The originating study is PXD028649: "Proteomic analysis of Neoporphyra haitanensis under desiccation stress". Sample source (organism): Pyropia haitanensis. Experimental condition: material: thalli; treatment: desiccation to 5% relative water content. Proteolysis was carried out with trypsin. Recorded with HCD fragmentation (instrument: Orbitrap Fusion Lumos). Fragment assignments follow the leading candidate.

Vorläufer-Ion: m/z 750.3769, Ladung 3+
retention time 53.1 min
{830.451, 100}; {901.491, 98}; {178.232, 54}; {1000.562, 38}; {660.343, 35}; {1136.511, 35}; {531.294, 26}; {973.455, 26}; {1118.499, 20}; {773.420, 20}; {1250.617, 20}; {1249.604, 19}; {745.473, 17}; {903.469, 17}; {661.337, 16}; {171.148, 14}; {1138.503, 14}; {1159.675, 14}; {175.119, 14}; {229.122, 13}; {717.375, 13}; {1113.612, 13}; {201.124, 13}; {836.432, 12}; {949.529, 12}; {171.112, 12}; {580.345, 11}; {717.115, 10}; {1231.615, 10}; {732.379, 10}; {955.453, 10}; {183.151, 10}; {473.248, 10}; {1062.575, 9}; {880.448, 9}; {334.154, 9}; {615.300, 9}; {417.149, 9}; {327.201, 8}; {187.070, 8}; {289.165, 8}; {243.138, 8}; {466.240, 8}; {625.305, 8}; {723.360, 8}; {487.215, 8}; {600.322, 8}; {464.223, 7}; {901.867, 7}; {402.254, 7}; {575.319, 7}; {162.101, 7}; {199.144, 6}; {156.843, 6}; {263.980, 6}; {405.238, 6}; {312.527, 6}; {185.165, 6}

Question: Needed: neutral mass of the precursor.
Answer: Result 2248.109 Da; calc: (m/z − 1.00728) × 3.

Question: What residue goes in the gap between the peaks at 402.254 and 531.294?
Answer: Difference 129.040, in line with glutamate (E) (residue mass 129.043).

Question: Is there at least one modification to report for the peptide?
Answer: The answer is yes: oxidation on M8.

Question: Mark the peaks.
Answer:
175.119 → y_1 +R
289.165 → y_2 +N
402.254 → y_3 +I
531.294 → y_4 +E
660.343 → y_5 +E
773.420 → y_6 +L
830.451 → y_7 +G
901.491 → y_8 +A
1000.562 → y_9 +V
1113.612 → y_10 +L
199.144 → b_2 +VV
327.201 → b_4 +GA
973.455 → b_10
1136.511 → b_11 +Y
1249.604 → b_12 +L
1118.499 → b_11-H2O
171.148 → a_2
243.138 → internal-LE
417.149 → internal-GPM(ox)D
1250.617 → b_12 M+1

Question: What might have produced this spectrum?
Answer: VVGATGPM(ox)DEYLVAGLEEINR (prob. 0.99)